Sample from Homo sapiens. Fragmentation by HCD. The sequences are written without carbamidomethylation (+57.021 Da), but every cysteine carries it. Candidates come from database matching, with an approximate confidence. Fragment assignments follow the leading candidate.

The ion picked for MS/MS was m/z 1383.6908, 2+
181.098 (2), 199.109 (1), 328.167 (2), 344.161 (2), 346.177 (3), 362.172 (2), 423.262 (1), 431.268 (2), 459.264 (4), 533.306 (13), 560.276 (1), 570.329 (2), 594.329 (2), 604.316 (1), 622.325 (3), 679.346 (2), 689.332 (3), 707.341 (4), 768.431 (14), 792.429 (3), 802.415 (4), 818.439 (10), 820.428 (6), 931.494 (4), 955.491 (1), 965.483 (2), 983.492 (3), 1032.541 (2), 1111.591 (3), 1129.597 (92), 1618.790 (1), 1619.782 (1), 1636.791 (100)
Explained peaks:
533.306  y5
768.431  b7-H2O
818.439  y8
1032.541  y10
1618.790  y16-H2O
1619.782  y16-NH3
1636.791  y16
Top candidate: SLLSKQEESKAAFGEEVDAVDTGISR
Confidence: low
Observed mass: 2765.367 Da